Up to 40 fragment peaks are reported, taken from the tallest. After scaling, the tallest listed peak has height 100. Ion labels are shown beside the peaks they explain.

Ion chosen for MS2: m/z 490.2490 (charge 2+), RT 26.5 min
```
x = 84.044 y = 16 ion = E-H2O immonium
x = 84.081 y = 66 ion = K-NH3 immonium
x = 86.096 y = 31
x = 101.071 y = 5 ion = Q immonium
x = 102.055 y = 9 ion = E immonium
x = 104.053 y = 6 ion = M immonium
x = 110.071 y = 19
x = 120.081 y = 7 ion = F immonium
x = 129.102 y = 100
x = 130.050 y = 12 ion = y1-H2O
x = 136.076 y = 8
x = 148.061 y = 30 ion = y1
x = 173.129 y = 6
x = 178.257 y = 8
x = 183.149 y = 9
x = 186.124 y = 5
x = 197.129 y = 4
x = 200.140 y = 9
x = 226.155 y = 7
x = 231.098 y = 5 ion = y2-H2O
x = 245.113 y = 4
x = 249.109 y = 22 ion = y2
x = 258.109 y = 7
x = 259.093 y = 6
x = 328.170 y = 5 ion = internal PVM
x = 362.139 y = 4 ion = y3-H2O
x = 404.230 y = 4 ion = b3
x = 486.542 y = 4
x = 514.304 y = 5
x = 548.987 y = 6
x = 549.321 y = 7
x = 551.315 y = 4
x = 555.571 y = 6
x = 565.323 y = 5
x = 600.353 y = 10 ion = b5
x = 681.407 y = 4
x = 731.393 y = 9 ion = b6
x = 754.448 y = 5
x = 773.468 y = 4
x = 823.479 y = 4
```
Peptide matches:
  KQFPVMTE	99%
Formula: C44H70N10O13S
Monoisotopic mass: 978.4845 Da
Mass error: -1.0 ppm
Precursor neutral mass: 978.483 Da
Cleavage: one end was not made by the enzyme

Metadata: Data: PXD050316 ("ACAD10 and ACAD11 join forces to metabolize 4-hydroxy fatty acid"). The sample was obtained from Homo sapiens. Recorded for this sample: material: cell lysate affinity pull-down; extract: anti-HA pull-down. Protease: Glu-C. Fragmentation by HCD; spectra measured on Orbitrap Fusion Lumos.